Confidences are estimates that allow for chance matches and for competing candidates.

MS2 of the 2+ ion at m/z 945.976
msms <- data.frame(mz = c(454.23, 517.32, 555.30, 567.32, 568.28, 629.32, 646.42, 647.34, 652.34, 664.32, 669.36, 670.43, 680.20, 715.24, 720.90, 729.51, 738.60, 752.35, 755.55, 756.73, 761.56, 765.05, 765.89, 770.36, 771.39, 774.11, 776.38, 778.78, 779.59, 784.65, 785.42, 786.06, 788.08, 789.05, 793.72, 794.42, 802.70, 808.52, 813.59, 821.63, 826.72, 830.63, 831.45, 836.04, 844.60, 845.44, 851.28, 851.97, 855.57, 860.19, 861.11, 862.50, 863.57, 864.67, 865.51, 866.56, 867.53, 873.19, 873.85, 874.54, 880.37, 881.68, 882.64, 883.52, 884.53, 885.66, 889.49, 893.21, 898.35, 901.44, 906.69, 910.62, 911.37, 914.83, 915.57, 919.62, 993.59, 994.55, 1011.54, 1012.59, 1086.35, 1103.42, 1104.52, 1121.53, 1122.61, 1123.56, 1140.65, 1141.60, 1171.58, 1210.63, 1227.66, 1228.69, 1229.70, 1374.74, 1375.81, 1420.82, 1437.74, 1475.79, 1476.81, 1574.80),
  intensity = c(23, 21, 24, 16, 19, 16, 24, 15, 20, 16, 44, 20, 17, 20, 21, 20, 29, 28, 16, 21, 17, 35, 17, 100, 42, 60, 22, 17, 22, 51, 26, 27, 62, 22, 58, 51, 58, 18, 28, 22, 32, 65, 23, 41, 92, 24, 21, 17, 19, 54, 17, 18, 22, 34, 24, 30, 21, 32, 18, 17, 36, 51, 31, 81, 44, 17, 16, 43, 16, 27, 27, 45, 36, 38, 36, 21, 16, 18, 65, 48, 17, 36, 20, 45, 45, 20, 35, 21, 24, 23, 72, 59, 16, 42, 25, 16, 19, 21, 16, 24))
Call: ATDQTFSEKLTNTHLGK
Conf.: 90%
Other candidates: none
PTMs: none; Calculated mass: 1889.9483 Da; Matched intensity: 43%; Order not fixed by the main ion series: G16-K17
Assignments:
y4 454.23
b5 517.32
y5 555.30
y6-17 652.34
b6 664.32
y6 669.36
y6+i 670.43
y13^2 738.60
y7-18 752.35
y7 770.36
y7+i 771.39
y14^2 802.70
b15^2 844.60
y15^2 860.19
b8 880.37
y8 883.52
y8+i 884.53
y16^2 910.62
y9-18 993.59
y9-17 994.55
y9 1011.54
y9+i 1012.59
b10 1121.53
y10 1140.65
y10+i 1141.60
y11-17 1210.63
y11 1227.66
y11+i 1228.69
y12 1374.74
y12+i 1375.81
b13 1437.74
y13 1475.79
y13+i 1476.81
b14 1574.80

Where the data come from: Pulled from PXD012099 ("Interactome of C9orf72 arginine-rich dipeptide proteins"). In terms of species, the sample is from Drosophila melanogaster. The study identifies in vivo interaction partners of the toxic C9orf72 arginine-rich dipeptide repeat proteins (polyGR, polyPR) in adult Drosophila neurons. Tagged dipeptide proteins were expressed in adult neurons and purified by tandem affinity purification for LC-MS/MS, with polyGA as negative control and three independent replicates. Tandem affinity purification (protein G/streptavidin GSTAP tag, TEV cleavage) of dipeptide proteins from fly heads; trypsin digestion; C8 tip cleanup; nanoLC C18 90 min gradient; LTQ Orbitrap Velos top-15 DDA with CID; Mascot search. Recorded for this sample: material: brain (adult neurons); genotype: elavGS-driven polyPR (90-100 repeats) with GSTAP tag; treatment: bait: polyPR; extract: tandem affinity purification (GSTAP). The sample was digested using trypsin. Instrument: LTQ Orbitrap Velos, CID. MS2 resolution: low (0.5 m/z tolerance).